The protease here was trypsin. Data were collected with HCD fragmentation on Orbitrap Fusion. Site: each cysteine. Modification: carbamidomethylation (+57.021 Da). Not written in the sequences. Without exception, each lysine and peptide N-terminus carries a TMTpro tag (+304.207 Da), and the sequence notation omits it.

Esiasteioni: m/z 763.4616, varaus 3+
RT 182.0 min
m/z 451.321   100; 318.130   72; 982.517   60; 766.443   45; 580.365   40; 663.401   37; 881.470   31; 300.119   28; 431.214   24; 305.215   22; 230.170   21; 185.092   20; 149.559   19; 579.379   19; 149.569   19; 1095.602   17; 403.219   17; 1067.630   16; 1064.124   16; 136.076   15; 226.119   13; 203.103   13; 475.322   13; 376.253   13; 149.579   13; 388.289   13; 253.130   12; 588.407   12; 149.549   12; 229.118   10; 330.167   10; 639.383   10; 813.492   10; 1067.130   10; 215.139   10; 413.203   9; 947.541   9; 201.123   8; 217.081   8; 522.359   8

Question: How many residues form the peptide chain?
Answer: The peptide has 12 residues.

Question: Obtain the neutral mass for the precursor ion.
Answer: 2287.363 Da, which is the difference m/z − 1.00728 multiplied by 3.

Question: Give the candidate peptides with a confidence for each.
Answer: AVITEEFKVPDK [0.99]

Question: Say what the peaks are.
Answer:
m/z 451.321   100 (y1); 318.130   72 (unknown); 982.517   60 (unknown); 766.443   45 (unknown); 580.365   40 (unknown); 663.401   37 (y3); 881.470   31 (unknown); 300.119   28 (unknown); 431.214   24 (unknown); 305.215   22 (intact tag); 230.170   21 (unknown); 185.092   20 (unknown); 149.559   19 (unknown); 579.379   19 (unknown); 149.569   19 (unknown); 1095.602   17 (unknown); 403.219   17 (unknown); 1067.630   16 (unknown); 1064.124   16 (unknown); 136.076   15 (unknown); 226.119   13 (unknown); 203.103   13 (unknown); 475.322   13 (b2); 376.253   13 (b1); 149.579   13 (unknown); 388.289   13 (unknown); 253.130   12 (unknown); 588.407   12 (b3); 149.549   12 (unknown); 229.118   10 (unknown); 330.167   10 (unknown); 639.383   10 (unknown); 813.492   10 (b9^2+); 1067.130   10 (unknown); 215.139   10 (unknown); 413.203   9 (unknown); 947.541   9 (b6); 201.123   8 (unknown); 217.081   8 (unknown); 522.359   8 (unknown)

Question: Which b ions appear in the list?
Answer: b1, b2, b3, b6 and b9.

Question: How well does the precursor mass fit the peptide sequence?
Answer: The deviation from the calculated m/z of 763.4609 is +0.9 ppm.

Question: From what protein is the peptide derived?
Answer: Far upstream element (FUSE) binding protein 3 (Fubp3, Q3TIX6), residues 76 to 87.